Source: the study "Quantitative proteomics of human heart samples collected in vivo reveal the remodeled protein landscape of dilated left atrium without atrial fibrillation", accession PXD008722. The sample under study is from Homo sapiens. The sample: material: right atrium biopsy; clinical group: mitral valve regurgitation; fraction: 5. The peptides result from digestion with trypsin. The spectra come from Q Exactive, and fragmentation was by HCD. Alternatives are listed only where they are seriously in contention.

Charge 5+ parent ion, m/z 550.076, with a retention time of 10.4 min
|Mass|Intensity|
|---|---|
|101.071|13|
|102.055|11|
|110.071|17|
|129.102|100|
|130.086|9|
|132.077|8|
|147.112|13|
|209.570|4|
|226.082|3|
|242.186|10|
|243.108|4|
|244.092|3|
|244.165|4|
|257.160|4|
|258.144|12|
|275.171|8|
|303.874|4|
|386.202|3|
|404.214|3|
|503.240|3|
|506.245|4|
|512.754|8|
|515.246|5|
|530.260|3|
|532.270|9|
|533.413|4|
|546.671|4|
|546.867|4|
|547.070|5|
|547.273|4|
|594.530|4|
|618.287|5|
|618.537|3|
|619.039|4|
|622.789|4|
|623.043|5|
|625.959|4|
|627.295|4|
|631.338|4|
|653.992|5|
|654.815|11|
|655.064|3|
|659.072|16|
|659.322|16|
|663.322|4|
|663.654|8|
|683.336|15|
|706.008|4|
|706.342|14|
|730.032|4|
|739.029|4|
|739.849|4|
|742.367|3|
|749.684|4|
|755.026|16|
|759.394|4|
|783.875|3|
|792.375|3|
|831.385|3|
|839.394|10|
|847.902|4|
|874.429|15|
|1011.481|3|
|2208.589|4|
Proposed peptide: LKNQSESHKQAQENLHDQVQEQK
Confidence in the match: confident
Formula: C113H184N38O42
Theoretical neutral mass: 2745.3430 Da
Backbone bonds with an ion: 13 of 22
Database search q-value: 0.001
Source protein: Early endosome antigen 1 (EEA1, Q15075)
Location: 584-606
Residues the ladder does not order: L1-K2, N3-Q4, S5-S7, H8-K9, A11-L15
Fragment annotation: Q immonium = 101.071, E immonium = 102.055, H immonium = 110.071, y1-H2O = 129.102, y1-NH3 = 130.086, y1 = 147.112, b2 = 242.186, y2-H2O = 257.160, y2-NH3 = 258.144, y2 = 275.171, y3-H2O = 386.202, y3 = 404.214, y8++ = 506.245, y4-NH3 = 515.246, y4 = 532.270, precursor-NH3^5 = 546.671, precursor-NH3^5 isotope = 546.867, precursor-NH3^5 2nd isotope = 547.070, precursor-NH3^5 3rd isotope = 547.273, y5 = 631.338, y16+++ = 653.992, b17+++ = 663.322, b17+++ isotope = 663.654, b6-NH3 = 683.336, b18+++ = 706.008, b19+++ = 739.029, y12-NH3++ = 739.849, y6-NH3 = 742.367, y19+++ = 755.026, y6 = 759.394, y13++ = 783.875, y14-NH3++ = 839.394, y14++ = 847.902, y7 = 874.429, y8 = 1011.481